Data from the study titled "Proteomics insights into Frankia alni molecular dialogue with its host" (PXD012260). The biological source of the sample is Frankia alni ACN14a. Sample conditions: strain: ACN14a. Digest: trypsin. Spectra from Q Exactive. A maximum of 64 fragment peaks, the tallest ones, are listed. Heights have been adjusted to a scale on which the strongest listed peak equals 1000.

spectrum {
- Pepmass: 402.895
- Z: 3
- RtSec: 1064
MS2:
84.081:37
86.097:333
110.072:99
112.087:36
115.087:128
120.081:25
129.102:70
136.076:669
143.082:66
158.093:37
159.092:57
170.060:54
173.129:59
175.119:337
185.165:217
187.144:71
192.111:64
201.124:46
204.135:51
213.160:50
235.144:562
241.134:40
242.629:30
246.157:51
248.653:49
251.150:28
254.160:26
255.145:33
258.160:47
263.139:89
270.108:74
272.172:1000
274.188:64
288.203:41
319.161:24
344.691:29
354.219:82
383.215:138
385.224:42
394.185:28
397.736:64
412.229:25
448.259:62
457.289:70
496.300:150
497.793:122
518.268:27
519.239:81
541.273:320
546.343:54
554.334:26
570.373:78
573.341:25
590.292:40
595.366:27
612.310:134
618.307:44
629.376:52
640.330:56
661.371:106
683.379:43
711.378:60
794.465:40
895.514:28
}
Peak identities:
ion	m/z
immonium L/I	86.097
immonium H	110.072
immonium R-NH3	112.087
y1-NH3	158.093
y1	175.119
y3^2	192.111
y2	246.157
y4^2	248.653
b2	254.160
y3	383.215
b4	412.229
y4	496.300
b5	541.273
y5	595.366
b6	612.310
a7	683.379
b7	711.378
Putative peptide: RPSAEAVLHAR [high, 99%]
Molecular formula: C51H87N19O15; Calculated mass: 1205.6629 Da; Explained intensity: 29%; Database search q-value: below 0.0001; Organism: Frankia alni
Probably co-isolated: VIVTSHLGRPK (3+, m/z 402.91): b2 213.160, y4 457.289, y5 570.373, y7 794.465, y8 895.514